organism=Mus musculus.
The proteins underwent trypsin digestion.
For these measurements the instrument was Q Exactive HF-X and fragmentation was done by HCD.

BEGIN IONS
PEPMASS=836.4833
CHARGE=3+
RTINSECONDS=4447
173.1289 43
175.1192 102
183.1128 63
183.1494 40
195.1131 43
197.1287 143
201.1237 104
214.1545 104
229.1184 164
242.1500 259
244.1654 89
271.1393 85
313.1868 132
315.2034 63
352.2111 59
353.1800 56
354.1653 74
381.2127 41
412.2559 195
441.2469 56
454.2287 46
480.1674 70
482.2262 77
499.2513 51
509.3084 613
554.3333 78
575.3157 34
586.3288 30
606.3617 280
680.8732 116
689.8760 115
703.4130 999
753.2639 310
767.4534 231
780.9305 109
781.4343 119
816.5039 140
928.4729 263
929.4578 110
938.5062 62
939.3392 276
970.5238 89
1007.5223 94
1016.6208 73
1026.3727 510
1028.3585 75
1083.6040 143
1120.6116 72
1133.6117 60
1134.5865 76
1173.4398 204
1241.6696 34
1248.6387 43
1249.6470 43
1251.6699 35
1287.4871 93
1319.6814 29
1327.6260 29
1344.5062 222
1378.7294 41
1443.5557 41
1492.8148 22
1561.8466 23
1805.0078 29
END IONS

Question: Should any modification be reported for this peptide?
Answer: No modifications to list.

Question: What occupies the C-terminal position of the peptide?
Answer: That is lysine (K).

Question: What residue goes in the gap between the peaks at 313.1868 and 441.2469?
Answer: Taking the difference yields 128.0601, in agreement with glutamine (Q), residue mass 128.0586.

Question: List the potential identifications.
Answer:
1. GALAQLGRPPSASTALSLLPPPPPAK, probability 99%

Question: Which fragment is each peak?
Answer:
195.1131  int PP
201.1237  y2-NH3+
214.1545  a3+
242.1500  b3+
313.1868  b4+
315.2034  y3+
352.2111  y7++
353.1800  int PPSA
412.2559  y4+
441.2469  b5+
509.3084  y5+
554.3333  b6+
606.3617  y6+
680.8732  b15-H2O++
689.8760  b15++
703.4130  y7+
767.4534  b8+
780.9305  b17-H2O++
781.4343  b17-H2O++ isotope
816.5039  y8+
1016.6208  y10+
1561.8466  b17-NH3+

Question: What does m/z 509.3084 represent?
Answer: What appears at m/z 509.3084 is y5+, namely the last 5 residues (PPPAK), charge 1+.

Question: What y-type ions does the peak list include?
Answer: y3, y4, y5, y6, y7, y8 and y10.